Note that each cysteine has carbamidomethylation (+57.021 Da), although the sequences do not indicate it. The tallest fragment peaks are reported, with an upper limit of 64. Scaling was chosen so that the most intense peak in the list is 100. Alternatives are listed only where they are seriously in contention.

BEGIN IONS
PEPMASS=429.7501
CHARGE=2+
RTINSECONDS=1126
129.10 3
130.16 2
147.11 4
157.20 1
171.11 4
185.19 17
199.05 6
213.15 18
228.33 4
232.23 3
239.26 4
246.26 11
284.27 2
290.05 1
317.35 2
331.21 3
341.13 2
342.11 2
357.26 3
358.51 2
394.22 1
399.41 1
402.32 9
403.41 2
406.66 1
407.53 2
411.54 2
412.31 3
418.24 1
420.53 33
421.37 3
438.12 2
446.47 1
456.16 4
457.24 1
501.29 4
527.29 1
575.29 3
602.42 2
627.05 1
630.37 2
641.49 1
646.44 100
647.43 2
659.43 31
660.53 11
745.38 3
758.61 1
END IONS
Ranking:
  LVAEEVAK [very high, 99%]
Calculated monoisotopic mass: 857.4858 Da
Precursor mass error: -0.2 ppm
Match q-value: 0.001
Residues the ladder does not order: E4-A7
Peak labels: 646.44 [y6], 420.53 [p-H2O²⁺], 213.15 [b2], 185.19 [a2], 147.11 [y1], 575.29 [y5], 745.38 [y7], 129.10 [y1-H2O], 284.27 [b3], 647.43 [y6 isotope]

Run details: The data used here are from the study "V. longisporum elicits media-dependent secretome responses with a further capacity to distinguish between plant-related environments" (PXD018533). Sample organism: Verticillium longisporum. Recorded for this sample: strain: Vl43; material: culture supernatant (exoproteome); medium: simulated xylem medium; time: 4 days in test medium after 4 days pre-culture. Protease for the digest: trypsin. The instrument was LTQ Orbitrap Velos, and the fragmentation method was CID. Fragment m/z values are accurate only to about 0.5.